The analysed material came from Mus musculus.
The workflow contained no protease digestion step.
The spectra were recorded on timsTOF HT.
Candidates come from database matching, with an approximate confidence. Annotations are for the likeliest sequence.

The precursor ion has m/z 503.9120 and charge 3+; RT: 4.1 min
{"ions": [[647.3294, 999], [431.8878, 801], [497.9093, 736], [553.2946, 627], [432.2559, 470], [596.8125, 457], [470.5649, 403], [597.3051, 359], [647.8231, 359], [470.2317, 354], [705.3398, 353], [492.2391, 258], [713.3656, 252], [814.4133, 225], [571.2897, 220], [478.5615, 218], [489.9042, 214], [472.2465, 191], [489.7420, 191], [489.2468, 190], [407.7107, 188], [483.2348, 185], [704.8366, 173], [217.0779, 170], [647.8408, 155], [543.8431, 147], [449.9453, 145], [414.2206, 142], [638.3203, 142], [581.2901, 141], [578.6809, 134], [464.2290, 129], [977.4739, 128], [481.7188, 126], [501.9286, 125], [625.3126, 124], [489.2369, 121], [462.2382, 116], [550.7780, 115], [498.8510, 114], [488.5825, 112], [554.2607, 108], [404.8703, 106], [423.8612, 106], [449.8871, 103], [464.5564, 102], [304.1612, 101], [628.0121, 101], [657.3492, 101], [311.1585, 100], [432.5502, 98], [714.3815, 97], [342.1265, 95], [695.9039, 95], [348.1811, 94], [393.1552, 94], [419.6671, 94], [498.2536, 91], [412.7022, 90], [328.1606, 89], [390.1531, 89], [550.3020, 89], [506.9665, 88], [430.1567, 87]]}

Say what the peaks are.
304.1612: y2 +ER
432.2559: y3 +K
713.3656: y6 +GSH
814.4133: y7 +T
407.7107: y7(2+)
977.4739: y8 +Y
489.2468: y8(2+)
553.2946: y9(2+) +K
596.8125: y10(2+) +S
647.3294: y11(2+) +T
431.8878: y11(3+)
704.8366: y12(2+) +D
470.2317: y12(3+)
217.0779: b2 +TD
348.1811: y6-18(2+)
638.3203: y11-18(2+)
497.9093: precursor-18(3+)
470.5649: y12(3+) 13C

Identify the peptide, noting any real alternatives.
TDTSKYTGSHKER
Confidence: secure